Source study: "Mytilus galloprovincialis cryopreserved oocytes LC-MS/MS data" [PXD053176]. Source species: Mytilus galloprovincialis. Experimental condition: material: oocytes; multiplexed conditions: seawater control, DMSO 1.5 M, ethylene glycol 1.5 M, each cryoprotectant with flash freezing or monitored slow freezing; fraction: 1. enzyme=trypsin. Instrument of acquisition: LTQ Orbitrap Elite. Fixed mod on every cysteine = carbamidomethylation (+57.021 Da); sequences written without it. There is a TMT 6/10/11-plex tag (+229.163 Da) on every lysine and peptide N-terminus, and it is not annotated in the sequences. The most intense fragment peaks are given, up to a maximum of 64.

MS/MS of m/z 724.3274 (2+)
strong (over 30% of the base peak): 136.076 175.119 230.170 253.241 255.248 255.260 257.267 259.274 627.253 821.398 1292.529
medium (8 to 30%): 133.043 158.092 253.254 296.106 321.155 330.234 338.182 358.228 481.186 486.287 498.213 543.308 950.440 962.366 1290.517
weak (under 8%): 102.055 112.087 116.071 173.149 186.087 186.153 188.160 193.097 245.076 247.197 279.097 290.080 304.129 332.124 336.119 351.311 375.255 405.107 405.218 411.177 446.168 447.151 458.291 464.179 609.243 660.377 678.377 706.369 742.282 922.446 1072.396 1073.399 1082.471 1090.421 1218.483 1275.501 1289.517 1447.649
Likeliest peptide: QQGYDECYR, 0.99
Mods: only the fixed ones | Molecular formula: C58[13C]4H91N16[15N]O21S | Calculated mass: 1446.6401 Da | Matched intensity: 44% | Bond coverage: 8 of 8 | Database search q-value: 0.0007 | Source protein: Splicing factor, arginine/serine-rich 7 (MGAL_10B021270, A0A8B6FVC3) | Location: 91-99 | Species: Mytilus galloprovincialis | Residues the ladder does not order: none
Fragment assignments: 102.055 immonium E, 112.087 immonium R-NH3, 133.043 immonium C(cam), 136.076 immonium Y, 158.092 y1-NH3, 175.119 y1, 230.170 whole tag, 321.155 y2-NH3, 330.234 a1, 336.119 internal GYD, 338.182 y2, 358.228 b1, 405.107 internal DEC, 458.291 a2, 464.179 internal QGYD, 481.186 y3-NH3, 486.287 b2, 498.213 y3, 543.308 b3, 609.243 y4-H2O, 627.253 y4, 678.377 a4, 706.369 b4, 742.282 y5, 821.398 b5, 922.446 a6, 950.440 b6, 962.366 y7, 1073.399 y8-NH3, 1090.421 y8, 1447.649 precursor